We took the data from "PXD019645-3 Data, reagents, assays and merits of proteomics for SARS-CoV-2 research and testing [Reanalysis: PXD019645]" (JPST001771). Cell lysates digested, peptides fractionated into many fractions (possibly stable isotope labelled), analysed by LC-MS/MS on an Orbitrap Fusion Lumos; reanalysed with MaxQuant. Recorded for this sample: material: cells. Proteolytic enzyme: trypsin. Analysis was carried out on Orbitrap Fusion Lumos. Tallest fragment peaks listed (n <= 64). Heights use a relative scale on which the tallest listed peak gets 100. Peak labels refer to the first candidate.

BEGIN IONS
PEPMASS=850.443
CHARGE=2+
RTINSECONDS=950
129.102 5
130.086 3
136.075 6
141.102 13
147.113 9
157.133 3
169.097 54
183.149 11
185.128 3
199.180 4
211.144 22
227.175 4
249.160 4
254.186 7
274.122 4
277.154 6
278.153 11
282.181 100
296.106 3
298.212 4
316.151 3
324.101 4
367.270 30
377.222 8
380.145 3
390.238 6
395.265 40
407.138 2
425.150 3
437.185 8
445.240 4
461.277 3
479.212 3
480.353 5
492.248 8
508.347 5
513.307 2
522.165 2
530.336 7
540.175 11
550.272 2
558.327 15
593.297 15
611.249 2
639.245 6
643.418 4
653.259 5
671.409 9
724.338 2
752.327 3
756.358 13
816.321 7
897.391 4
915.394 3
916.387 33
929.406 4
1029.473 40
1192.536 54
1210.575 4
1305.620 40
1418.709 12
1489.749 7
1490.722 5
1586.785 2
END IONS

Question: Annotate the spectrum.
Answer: y1 +K 147.113; y2 +M 278.153; y3 +V 377.222; y4 +D 492.248; y5 +T 593.297; y6 +Y 756.358; y7 +C[Carbamidomethyl] 916.387; y8 +L 1029.473; y9 +Y 1192.536; y10 +L 1305.620; y11 +I 1418.709; y12 +A 1489.749; y13 +P 1586.785; b2 +IP 211.144; b3 +A 282.181; b4 +I 395.265; b5 +L 508.347; b6 +Y 671.409; y1-18 129.102; y1-17 130.086; a2 183.149; a3 254.186; a4 367.270; a5 480.353; a6 643.418; internal PA-28 141.102; internal AI-28 157.133; internal PA 169.097; internal AI 185.128; internal IL-28 199.180; internal IL 227.175; internal LY-28 249.160; internal LC[Carbamidomethyl] 274.122; internal LY 277.154; internal C[Carbamidomethyl]Y-28 296.106; internal AIL 298.212; internal TDV 316.151; internal C[Carbamidomethyl]Y 324.101; internal YTD 380.145; internal ILY 390.238; internal C[Carbamidomethyl]YT-18 407.138; internal C[Carbamidomethyl]YT 425.150; internal YLC[Carbamidomethyl] 437.185; internal AILY 461.277; internal YTDV 479.212; internal C[Carbamidomethyl]YTD 540.175; internal LYLC[Carbamidomethyl] 550.272; internal PAILY 558.327; imm(Y) 136.075

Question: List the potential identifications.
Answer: IPAILYLC[Carbamidomethyl]YTDVMK (firm)

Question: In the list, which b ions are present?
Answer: b2, b3, b4, b5 and b6.

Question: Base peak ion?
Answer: The ion at m/z 282.181 is b3, corresponding to the first 3 residues (IPA), charge 1+.

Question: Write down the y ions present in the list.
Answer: y1, y2, y3, y4, y5, y6, y7, y8, y9, y10, y11, y12 and y13.